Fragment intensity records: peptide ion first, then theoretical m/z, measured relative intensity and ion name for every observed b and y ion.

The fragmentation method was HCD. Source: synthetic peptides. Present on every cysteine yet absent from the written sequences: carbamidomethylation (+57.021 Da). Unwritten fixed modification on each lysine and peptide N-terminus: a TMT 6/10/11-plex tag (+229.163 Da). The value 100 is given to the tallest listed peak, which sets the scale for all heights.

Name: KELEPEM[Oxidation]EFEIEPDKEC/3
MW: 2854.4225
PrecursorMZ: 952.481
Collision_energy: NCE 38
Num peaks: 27
179.048 14 y1
294.218 3 b1(2+)
308.091 1 y2
358.739 31 b2(2+)
415.281 19 b3(2+)
439.218 12 y5(2+)
479.802 75 b4(2+)
528.329 19 b5(2+)
587.428 14 b1
592.850 65 b6(2+)
665.349 51 y3
666.368 27 b7(2+)
716.471 18 b2
730.889 33 b8(2+)
780.376 10 y4
804.423 10 b9(2+)
829.555 14 b3
868.945 14 b10(2+)
877.429 100 y5
925.487 2 b11(2+)
958.597 48 b4
1006.471 22 y6
1119.555 13 y7
1184.693 8 b6
1248.598 8 y8
1395.666 3 y9
1524.709 1 y10

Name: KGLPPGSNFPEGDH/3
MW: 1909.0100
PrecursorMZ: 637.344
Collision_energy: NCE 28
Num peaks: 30
156.077 88 y1
271.104 13 y2
294.218 3 b1(2+)
322.728 8 b2(2+)
328.125 26 y3
379.270 100 b3(2+)
427.797 13 b4(2+)
457.168 3 y4
504.834 5 b6(2+)
528.723 5 y10(2+)
548.350 9 b7(2+)
554.221 36 y5
577.249 43 y11(2+)
587.428 5 b1
605.371 69 b8(2+)
644.450 8 b2
678.906 65 b9(2+)
701.289 4 y6
727.432 2 b10(2+)
757.534 41 b3
791.953 21 b11(2+)
815.332 1 y7
820.464 9 b12(2+)
877.978 50 b13(2+)
902.364 2 y8
959.385 4 y9
1056.438 7 y10
1153.491 17 y11
1209.736 2 b8
1356.804 3 b9

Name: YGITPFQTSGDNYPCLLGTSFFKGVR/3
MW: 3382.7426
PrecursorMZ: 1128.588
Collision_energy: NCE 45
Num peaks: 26
175.119 17 y1
274.187 1 y2
331.209 7 y3
393.234 33 b1
450.255 86 b2
563.339 81 b3
614.356 2 y9(2+)
664.387 100 b4
688.467 5 y4
727.440 1 y11(2+)
761.440 2 b5
807.455 1 y12(2+)
835.535 3 y5
908.508 22 b6
982.604 6 y6
1036.567 11 b7
1069.636 7 y7
1137.614 3 b8
1170.683 4 y8
1227.705 19 y9
1340.789 8 y10
1396.695 2 b11
1453.873 3 y11
1510.738 2 b12
1613.903 2 y12
1710.956 5 y13

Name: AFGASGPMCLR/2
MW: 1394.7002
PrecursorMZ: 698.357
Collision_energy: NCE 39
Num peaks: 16
175.119 89 y1
288.203 18 y2
301.207 96 b1
448.276 26 b2
505.297 34 b3
576.334 36 b4
579.274 2 y4
663.366 30 b5
676.327 13 y5
720.388 100 b6
733.348 20 y6
817.441 5 b7
820.380 16 y7
891.418 7 y8
1095.507 32 y10
1108.512 6 b9

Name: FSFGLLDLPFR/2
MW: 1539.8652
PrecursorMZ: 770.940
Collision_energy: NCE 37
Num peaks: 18
175.119 18 y1
322.187 1 y2
377.239 16 b1
419.240 13 y3
464.271 11 b2
532.324 100 y4
611.339 7 b3
647.351 3 y5
668.361 14 b4
760.435 2 y6
781.445 17 b5
873.519 1 y7
894.529 6 b6
930.541 6 y8
1009.556 55 b7
1077.609 5 y9
1122.640 8 b8
1164.641 11 y10

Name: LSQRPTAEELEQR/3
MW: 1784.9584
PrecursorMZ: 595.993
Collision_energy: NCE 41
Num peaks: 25
175.119 100 y1
303.178 71 y2
343.254 34 b1
357.727 20 b4(2+)
406.253 3 b5(2+)
430.286 33 b2
432.220 10 y3
456.777 4 b6(2+)
492.295 9 b7(2+)
536.767 4 y9(2+)
545.304 28 y4
556.817 41 b8(2+)
558.345 25 b3
614.818 3 y10(2+)
621.338 82 b9(2+)
674.347 26 y5
677.880 27 b10(2+)
722.363 12 y12(2+)
742.401 31 b11(2+)
803.389 25 y6
806.431 14 b12(2+)
874.427 33 y7
975.474 23 y8
1072.527 67 y9
1241.669 8 b9